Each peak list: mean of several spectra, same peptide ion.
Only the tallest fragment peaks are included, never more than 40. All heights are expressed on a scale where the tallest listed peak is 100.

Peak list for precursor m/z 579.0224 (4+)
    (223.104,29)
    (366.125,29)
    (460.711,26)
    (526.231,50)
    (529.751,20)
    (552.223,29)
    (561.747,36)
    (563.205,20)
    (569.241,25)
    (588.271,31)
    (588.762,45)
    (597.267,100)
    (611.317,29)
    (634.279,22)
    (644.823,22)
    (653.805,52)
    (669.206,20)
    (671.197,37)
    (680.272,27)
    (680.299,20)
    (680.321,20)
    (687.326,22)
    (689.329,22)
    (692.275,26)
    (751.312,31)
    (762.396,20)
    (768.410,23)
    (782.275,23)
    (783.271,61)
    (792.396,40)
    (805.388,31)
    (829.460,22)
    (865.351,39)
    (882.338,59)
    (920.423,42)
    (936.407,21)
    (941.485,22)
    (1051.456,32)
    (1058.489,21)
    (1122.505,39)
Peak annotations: 611.317 (y5), 805.388 (y7), 920.423 (y8), 460.711 (y8²⁺), 1051.456 (y9), 526.231 (y9²⁺), 1122.505 (y10), 561.747 (y10²⁺), 597.267 (y11²⁺), 653.805 (y12²⁺), 689.329 (y13²⁺), 366.125 (b3), 552.223 (b5), 680.272 (b6), 751.312 (b7), 865.351 (b8), 936.407 (b9), 588.271 (y11-H2O²⁺), 588.762 (y11-NH3²⁺), 680.321 (y13-H2O²⁺), 223.104 (a2)
Sequence: YSDVSQANAAIAAMN[+0.9840]GHHLEGR, firm
PTMs: deamidation on N15
Theoretical neutral mass: 2312.0604 Da
Cleavages seen: 13 of 21

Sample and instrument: The sample analysed here came from Zea mays. The spectra were recorded with CID fragmentation.